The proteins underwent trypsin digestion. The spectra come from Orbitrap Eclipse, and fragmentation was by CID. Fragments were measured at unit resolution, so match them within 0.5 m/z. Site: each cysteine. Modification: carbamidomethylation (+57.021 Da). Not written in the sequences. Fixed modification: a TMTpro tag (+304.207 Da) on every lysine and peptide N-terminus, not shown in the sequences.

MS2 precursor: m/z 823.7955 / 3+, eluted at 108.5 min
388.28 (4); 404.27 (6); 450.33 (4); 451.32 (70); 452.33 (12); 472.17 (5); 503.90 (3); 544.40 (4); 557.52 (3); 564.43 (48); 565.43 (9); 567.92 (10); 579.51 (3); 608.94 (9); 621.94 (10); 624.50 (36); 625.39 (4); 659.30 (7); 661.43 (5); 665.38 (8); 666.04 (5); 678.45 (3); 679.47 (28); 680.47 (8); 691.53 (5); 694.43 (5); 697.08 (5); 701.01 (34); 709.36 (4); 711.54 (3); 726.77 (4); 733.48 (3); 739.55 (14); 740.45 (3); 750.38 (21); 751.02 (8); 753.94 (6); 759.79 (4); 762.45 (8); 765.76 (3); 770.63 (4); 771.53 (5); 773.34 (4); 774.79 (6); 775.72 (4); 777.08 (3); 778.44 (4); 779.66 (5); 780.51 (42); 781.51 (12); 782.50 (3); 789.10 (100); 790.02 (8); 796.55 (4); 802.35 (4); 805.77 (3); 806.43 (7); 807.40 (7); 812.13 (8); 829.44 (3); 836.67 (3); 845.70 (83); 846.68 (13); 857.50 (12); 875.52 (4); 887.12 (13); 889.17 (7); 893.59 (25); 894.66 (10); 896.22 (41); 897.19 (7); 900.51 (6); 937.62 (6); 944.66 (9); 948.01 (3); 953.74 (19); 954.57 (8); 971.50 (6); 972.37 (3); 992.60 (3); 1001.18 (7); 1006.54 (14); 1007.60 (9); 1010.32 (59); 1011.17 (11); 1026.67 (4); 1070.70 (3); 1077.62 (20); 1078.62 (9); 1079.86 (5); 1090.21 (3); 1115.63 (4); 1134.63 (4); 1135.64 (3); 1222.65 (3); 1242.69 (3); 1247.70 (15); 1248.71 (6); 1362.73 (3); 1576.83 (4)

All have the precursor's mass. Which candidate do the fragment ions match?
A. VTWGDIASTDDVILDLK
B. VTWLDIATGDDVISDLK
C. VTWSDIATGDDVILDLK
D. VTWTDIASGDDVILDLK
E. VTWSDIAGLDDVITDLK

Choice E (VTWSDIAGLDDVITDLK). Compare the matched b and y ions: 7 for A, 6 for B, 13 for C, 6 for D and 19 for E.

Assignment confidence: 99%
Labelled peaks:
* 404.27 = b(1)+
* 451.32 = y(1)+
* 452.33 = y(1)+ M+1
* 564.43 = y(2)+
* 565.43 = y(2)+ M+1
* 567.92 = b(8)++
* 624.50 = b(9)++
* 661.43 = y(3)-H2O+
* 679.47 = y(3)+
* 680.47 = y(3)+ M+1
* 691.53 = b(3)+
* 697.08 = y(10)++
* 739.55 = b(11)++
* 750.38 = a(4)+
* 762.45 = y(4)-H2O+
* 778.44 = b(4)+
* 780.51 = y(4)+
* 781.51 = y(4)+ M+1
* 789.10 = y(12)++ or b(12)++
* 845.70 = b(13)++
* 887.12 = b(14)-H2O++
* 893.59 = y(5)+
* 894.66 = y(5)+ M+1
* 896.22 = b(14)++
* 944.66 = b(15)-H2O++
* 953.74 = b(15)++
* 992.60 = y(6)+
* 1006.54 = b(6)+
* 1007.60 = b(6)+ M+1
* 1010.32 = b(16)++
* 1077.62 = b(7)+
* 1078.62 = b(7)+ M+1
* 1134.63 = b(8)+
* 1135.64 = b(8)+ M+1
* 1222.65 = y(8)+
* 1247.70 = b(9)+
* 1248.71 = b(9)+ M+1
* 1362.73 = b(10)+
* 1576.83 = b(12)+